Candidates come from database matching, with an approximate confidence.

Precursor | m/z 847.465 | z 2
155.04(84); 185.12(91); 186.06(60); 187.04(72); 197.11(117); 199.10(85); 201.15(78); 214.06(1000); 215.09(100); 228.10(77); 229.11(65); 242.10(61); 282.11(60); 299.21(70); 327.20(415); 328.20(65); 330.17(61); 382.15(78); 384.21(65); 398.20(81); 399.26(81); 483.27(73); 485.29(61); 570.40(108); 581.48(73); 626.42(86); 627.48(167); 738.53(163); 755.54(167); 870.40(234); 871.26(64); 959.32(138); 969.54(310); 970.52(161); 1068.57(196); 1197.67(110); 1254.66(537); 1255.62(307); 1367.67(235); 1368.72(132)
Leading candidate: VNIIGEVVDQGSTNLK[Label:13C(6)15N(2)]
Match confidence: secure
Theoretical neutral mass: 1692.9138 Da
Share of listed intensity explained: 79%
Bond coverage: 13 of 15
Protein's organism: Homo sapiens
Precursor neutral mass: 1692.915 Da
Order not fixed by the main ion series: V1-N2, N14-L15
Ion assignments:
155.04(84) (y1); 185.12(91) (?); 186.06(60) (?); 187.04(72) (?); 197.11(117) (b2-NH3); 199.10(85) (?); 201.15(78) (?); 214.06(1000) (b2); 215.09(100) (?); 228.10(77) (?); 229.11(65) (?); 242.10(61) (?); 282.11(60) (?); 299.21(70) (a3); 327.20(415) (b3); 328.20(65) (?); 330.17(61) (?); 382.15(78) (y3); 384.21(65) (?); 398.20(81) (?); 399.26(81) (?); 483.27(73) (y4); 485.29(61) (y9++); 570.40(108) (y5); 581.48(73) (?); 626.42(86) (b6); 627.48(167) (y6); 738.53(163) (y7-NH3); 755.54(167) (y7); 870.40(234) (y8); 871.26(64) (y8 isotope); 959.32(138) (?); 969.54(310) (y9); 970.52(161) (y9 isotope); 1068.57(196) (y10); 1197.67(110) (y11); 1254.66(537) (y12); 1255.62(307) (y12 isotope); 1367.67(235) (y13); 1368.72(132) (y13 isotope)

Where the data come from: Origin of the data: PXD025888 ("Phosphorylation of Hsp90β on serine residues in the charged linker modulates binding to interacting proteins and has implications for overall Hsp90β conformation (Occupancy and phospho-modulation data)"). The material is from Homo sapiens. For these measurements the instrument was Orbitrap Fusion. Low-resolution MS/MS; allow 0.5 m/z on fragment masses.